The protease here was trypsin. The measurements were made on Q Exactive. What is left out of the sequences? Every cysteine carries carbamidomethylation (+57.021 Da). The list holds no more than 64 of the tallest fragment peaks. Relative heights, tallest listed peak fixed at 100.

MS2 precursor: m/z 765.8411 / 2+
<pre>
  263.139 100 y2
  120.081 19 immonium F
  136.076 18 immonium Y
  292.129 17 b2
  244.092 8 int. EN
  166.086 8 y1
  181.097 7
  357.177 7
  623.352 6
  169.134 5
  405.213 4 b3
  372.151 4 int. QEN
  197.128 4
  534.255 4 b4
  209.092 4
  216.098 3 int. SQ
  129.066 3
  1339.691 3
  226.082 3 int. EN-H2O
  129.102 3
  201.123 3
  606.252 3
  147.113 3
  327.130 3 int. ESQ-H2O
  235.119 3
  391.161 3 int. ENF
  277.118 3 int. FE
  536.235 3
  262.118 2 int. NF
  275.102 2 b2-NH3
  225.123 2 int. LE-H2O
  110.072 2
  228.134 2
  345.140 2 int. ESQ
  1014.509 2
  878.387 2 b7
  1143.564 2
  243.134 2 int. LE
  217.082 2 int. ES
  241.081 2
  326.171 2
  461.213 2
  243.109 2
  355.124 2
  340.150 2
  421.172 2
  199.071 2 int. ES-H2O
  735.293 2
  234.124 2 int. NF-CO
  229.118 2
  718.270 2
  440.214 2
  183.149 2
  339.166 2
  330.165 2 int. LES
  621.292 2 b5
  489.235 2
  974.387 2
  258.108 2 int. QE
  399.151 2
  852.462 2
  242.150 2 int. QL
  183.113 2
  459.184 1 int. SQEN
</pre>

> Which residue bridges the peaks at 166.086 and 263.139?
Gap of 97.053 observed, consistent with residue mass 97.053 for proline (P).

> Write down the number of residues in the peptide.
Peptide length = 12 residues.

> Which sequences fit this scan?
YQLESQENFEPF 99%

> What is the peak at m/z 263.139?
It is y2 at m/z 263.139: the last 2 residues (PF), charge 1+.

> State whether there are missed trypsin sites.
Zero.

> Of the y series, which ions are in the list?
y1 and y2.

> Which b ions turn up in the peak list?
b2, b3, b4, b5 and b7.